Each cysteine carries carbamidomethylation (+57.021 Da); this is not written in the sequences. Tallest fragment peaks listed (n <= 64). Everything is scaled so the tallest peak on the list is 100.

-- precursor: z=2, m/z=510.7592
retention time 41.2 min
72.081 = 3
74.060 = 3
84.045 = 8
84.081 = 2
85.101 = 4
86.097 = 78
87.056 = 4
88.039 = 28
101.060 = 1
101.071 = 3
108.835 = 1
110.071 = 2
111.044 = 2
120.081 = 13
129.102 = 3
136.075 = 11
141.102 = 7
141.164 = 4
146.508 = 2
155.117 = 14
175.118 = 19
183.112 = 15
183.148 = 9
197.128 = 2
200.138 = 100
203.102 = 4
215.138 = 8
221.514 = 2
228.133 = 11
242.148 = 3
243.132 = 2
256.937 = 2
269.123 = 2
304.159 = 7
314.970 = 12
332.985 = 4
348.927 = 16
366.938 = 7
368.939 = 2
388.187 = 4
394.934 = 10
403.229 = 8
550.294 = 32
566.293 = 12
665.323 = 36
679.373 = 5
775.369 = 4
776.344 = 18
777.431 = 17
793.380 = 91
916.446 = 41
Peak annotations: 175.118 [y1], 304.159 [y2], 403.229 [y3], 550.294 [y4], 665.323 [y5], 793.380 [y6], 228.133 [b2], 775.369 [y6-H2O], 388.187 [y6-H2O++], 87.056 [a1], 200.138 [a2], 242.148 [int. IQ], 72.081 [immonium V], 84.045 [immonium E-H2O], 86.097 [immonium L/I], 88.039 [immonium D], 101.071 [immonium Q], 120.081 [immonium F]
Possible sequences:
- NIQDFVER (very likely, 95%)
- NIQDIFDR (long shot, 5%)
The fragments do not clearly separate these candidates.
Mods: none
Calculated mass: 1019.5036 Da
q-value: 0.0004
Observed mass: 1019.504 Da

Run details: Species of origin: Paramecium tetraurelia. The peptides result from digestion with trypsin. Acquisition was done on timsTOF Pro 2.